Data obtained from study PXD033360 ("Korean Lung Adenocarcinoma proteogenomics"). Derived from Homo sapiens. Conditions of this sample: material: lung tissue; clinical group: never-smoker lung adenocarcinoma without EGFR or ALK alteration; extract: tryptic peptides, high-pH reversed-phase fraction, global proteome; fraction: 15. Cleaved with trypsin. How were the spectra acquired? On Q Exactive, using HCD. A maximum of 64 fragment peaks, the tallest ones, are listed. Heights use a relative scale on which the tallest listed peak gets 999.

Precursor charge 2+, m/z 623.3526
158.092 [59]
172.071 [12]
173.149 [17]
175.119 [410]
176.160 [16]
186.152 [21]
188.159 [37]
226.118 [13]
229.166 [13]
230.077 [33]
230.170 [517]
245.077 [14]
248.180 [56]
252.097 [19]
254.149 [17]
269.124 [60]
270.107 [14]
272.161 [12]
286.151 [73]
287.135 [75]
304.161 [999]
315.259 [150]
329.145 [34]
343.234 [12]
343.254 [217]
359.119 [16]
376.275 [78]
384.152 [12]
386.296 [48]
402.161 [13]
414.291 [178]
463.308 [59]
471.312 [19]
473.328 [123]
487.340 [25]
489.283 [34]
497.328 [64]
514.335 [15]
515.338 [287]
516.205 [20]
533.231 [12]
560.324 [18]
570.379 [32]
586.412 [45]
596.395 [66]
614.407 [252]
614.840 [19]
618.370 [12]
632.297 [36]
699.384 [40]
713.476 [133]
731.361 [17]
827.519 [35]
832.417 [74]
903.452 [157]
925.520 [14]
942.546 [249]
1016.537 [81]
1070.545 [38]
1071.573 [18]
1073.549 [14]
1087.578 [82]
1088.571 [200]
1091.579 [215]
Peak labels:
- 158.09: y(1)-NH3+
- 175.12: y(1)+
- 230.08: internal ND
- 230.17: intact tag
- 245.08: internal DE
- 254.15: internal ATV-H2O
- 272.16: internal ATV
- 286.15: y(2)-H2O+
- 287.14: y(2)-NH3+
- 304.16: y(2)+
- 315.26: a(1)+
- 329.15: internal VND
- 343.25: b(1)+
- 359.12: internal NDE
- 386.30: a(2)+
- 402.16: y(3)-NH3+
- 414.29: b(2)+
- 487.34: a(3)+
- 497.33: b(3)-H2O+
- 515.34: b(3)+
- 516.21: y(4)-NH3+
- 533.23: y(4)+
- 586.41: a(4)+
- 596.40: b(4)-H2O+
- 614.41: b(4)+
- 614.84: precursor-NH3++
- 632.30: y(5)+
- 713.48: b(5)+
- 731.36: y(6)+
- 827.52: b(6)+
- 832.42: y(7)+
- 903.45: y(8)+
- 925.52: b(7)-NH3+
- 942.55: b(7)+
Top hit: [+229.1629]-LATVVNDER (99%)
Matched intensity: 76% | Bonds covered: 8 of 8 | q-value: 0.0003 | From protein: Pre-mRNA-splicing factor SYF1 (XAB2, Q9HCS7) | Residues: 200-208 | Species: Homo sapiens | Precursor neutral mass: 1244.691 Da | Residues the ladder does not order: none